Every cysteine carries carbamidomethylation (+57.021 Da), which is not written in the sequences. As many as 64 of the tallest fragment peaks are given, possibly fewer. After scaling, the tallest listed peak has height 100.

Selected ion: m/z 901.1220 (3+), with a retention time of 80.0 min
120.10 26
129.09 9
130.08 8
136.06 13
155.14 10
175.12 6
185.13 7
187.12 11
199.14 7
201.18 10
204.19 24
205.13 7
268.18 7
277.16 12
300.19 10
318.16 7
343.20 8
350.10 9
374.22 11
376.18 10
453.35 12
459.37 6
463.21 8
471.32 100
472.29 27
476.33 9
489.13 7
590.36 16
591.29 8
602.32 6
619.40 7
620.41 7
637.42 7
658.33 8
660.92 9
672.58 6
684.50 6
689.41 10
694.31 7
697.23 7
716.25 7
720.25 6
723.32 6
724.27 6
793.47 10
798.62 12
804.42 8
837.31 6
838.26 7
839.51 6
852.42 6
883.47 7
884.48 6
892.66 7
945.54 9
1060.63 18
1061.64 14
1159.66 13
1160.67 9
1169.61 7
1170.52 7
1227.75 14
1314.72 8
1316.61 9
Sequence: YGELSSPYSQGFLLVDFNNVPGIGK (0.99)
Mods: none; Formula: C125H185N29O38; Calculated mass: 2700.3435 Da; Bond coverage: 13 of 24; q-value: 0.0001; Protein: Uncharacterized protein (A0A913XXJ1); Location: 84-108; Species: Exaiptasia diaphana; Precursor neutral mass: 2700.344 Da; Order taken from the database: Y1-E3, P7-G11, N19-V20, G22-I23, G24-K25
Assigned peaks: 204.19 y2, 374.22 y4, 471.32 y5, 684.50 y7, 798.62 y8, 945.54 y9, 1060.63 y10, 1159.66 y11, 350.10 b3, 463.21 b4, 637.42 b6, 1169.61 b11, 1316.61 b12, 129.09 y1-18, 187.12 y2-17, 300.19 y3-17, 453.35 y5-18, 619.40 b6-18, 120.10 immonium F, 136.06 immonium Y, 472.29 y5+i, 1061.64 y10+i, 1160.67 y11+i

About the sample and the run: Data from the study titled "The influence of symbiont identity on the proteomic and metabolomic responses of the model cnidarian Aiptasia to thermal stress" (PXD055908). Biological source: Exaiptasia diaphana. Sample details: material: host tissue fraction (symbionts removed). Protein digestion was performed with trypsin. Recorded with HCD fragmentation (instrument: Orbitrap Fusion Lumos). Fragment tolerance: 0.5 m/z.